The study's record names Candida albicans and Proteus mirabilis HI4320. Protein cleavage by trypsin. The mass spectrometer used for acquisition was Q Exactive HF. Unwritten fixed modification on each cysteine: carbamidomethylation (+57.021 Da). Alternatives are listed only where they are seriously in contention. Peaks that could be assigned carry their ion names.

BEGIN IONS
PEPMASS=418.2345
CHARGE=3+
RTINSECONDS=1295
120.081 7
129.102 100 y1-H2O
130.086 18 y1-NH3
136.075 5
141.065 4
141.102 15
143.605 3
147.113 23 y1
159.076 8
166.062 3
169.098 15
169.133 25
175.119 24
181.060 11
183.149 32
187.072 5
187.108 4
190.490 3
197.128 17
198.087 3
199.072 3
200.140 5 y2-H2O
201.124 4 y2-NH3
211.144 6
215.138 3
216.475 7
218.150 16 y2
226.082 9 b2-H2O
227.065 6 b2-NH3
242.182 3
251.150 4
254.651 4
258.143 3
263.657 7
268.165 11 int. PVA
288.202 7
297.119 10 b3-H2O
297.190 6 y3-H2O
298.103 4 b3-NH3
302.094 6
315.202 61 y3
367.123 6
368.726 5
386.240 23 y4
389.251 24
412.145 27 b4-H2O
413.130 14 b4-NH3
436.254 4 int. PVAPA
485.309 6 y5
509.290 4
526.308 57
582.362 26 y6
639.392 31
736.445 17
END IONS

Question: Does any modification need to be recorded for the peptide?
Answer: Modifications to report: none.

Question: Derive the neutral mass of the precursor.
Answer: Neutral mass = 3 × (m/z − 1.00728) = 1251.682 Da.

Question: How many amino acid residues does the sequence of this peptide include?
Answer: 12 residues long.

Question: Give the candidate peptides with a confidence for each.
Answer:
#1 QDADLKPVAPAK (prob. 0.99)
Likely co-fragmented peptide: VPLHTLR/2 at m/z 418.26, with y1 175.119, b2 197.128, y2 288.202, y3 389.251, y4 526.308, y5 639.392, y6 736.445